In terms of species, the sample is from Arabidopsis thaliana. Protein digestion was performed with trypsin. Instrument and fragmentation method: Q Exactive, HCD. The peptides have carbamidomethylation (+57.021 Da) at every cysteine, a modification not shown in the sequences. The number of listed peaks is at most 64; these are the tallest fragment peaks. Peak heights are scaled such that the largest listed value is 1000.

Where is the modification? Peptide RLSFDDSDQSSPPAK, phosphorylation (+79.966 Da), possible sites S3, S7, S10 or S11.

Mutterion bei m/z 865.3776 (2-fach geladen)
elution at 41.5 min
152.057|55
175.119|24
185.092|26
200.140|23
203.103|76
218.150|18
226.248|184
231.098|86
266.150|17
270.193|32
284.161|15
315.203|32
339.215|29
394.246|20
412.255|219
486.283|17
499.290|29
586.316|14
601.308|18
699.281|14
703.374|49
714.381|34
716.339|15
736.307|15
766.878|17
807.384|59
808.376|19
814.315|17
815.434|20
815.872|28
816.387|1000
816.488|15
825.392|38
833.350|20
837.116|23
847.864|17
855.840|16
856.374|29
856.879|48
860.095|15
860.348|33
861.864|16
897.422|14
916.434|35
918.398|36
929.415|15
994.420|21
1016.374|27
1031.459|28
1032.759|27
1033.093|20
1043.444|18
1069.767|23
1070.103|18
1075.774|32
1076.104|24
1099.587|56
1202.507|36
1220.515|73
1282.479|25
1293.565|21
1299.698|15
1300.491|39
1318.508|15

The modification must be on S3, not on S7, to fit y9+ at 916.434, y10+ at 1031.459 and y12+ at 1293.565. It is S3, and not S10, that fits y7+ at 714.381, y9+ at 916.434 and y10+ at 1031.459. Modification at S3 explains y5+ at 499.290, y7+ at 714.381 and y9+ at 916.434; modification at S11 does not. The site is S3, and the peptide is written RLS[Phospho]FDDSDQSSPPAK.

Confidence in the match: confident
Peak assignments: 816.387 parent-H3PO4++, 412.255 y4+, 1220.515 b11-H3PO4+, 856.879 parent-H2O++ M+1, 1300.491 b11-H2O+, 918.398 b8-H3PO4+, 916.434 y9+, 714.381 y7+, 270.193 b2+, 315.203 y3+, 339.215 b3-H3PO4+, 499.290 y5+, 856.374 parent-H2O++, 1031.459 y10+, 1016.374 b8+, 185.092 SP internal, 200.140 y2-H2O+, 1293.565 y12+, 394.246 y4-H2O+, 218.150 y2+, 601.308 b5-H3PO4+, 486.283 b4-H3PO4+, 814.315 b6+, 266.150 PPA internal, 1318.508 b11+, 716.339 b6-H3PO4+, 699.281 b5+, 586.316 y6+